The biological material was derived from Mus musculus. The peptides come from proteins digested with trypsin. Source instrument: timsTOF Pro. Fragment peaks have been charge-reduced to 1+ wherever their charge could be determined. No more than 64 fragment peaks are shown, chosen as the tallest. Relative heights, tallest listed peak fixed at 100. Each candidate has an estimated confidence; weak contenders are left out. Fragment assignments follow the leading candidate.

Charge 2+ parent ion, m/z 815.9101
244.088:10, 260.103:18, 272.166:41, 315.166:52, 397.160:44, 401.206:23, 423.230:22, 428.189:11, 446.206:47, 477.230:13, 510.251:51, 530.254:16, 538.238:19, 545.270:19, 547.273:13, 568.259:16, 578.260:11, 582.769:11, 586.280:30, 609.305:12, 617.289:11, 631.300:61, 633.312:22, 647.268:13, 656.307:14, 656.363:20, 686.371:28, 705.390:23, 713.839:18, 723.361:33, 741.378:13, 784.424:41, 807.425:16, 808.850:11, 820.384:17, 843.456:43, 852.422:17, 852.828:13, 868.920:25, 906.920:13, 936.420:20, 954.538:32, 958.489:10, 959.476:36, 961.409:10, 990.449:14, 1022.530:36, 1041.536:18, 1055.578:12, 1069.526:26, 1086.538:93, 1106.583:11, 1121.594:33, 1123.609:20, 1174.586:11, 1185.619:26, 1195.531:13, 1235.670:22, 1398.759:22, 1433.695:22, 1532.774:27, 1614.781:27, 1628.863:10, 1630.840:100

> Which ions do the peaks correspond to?
mz,ion
530.25,y4
631.30,y5
843.46,y7
958.49,y8
1086.54,y9
1185.62,y10
315.17,b3
446.21,b4
545.27,b5
1069.53,y9-NH3
428.19,b4-H2O
656.31,b6-NH3

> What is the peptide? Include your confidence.
1. SVQMVQDLVTEEPR: high, 99%

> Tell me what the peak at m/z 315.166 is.
The ion b3 gives the peak at m/z 315.166; it corresponds to the first 3 residues (SVQ), charge 1+.

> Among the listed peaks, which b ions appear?
b3, b4 and b5.

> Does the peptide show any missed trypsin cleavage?
None present.